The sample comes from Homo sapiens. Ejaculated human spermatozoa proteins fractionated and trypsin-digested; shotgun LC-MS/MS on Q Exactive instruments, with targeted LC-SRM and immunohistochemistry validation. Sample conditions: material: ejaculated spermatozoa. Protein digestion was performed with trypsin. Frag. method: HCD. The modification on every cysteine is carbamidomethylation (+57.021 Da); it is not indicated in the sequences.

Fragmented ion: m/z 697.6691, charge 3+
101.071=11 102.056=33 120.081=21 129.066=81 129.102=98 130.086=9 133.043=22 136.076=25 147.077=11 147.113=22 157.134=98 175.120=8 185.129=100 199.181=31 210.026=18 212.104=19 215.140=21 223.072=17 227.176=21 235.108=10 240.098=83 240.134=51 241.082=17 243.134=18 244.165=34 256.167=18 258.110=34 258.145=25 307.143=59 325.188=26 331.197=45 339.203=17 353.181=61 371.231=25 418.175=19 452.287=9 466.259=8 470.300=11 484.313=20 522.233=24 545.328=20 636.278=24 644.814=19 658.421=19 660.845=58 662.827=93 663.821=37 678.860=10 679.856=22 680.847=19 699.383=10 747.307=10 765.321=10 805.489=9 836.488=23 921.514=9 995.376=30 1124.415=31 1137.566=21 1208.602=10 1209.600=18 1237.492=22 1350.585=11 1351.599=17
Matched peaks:
- y1 +K, 147.113
- y2 +C, 307.143
- y4 +SQ, 522.233
- y5 +N, 636.278
- y6 +E, 765.321
- y8 +DD, 995.376
- y9 +E, 1124.415
- y10 +I, 1237.492
- y11 +L, 1350.585
- b2 +EQ, 258.110
- y1-18, 129.102
- y1-17, 130.086
- y3-17, 418.175
- y6-18, 747.307
- b2-18, 240.098
- b2-17, 241.082
- b3-18, 353.181
- b7-18, 836.488
- a1, 102.056
- int. IEK, 371.231
- int. LIEK, 484.313
- imm Q, 101.071
- imm C(cam), 133.043
- y11 isotope, 1351.599
Suggested sequence: EQLIEKLIEDDENSQCK (confident)
Modifications: only the fixed ones
Monoisotopic mass: 2089.9838 Da
Error: +0.8 ppm
Bond coverage: 10 of 16
Taxon: Homo sapiens
Measured neutral mass: 2089.985 Da
Residues the ladder does not order: E1-Q2, L3-K6, S14-Q15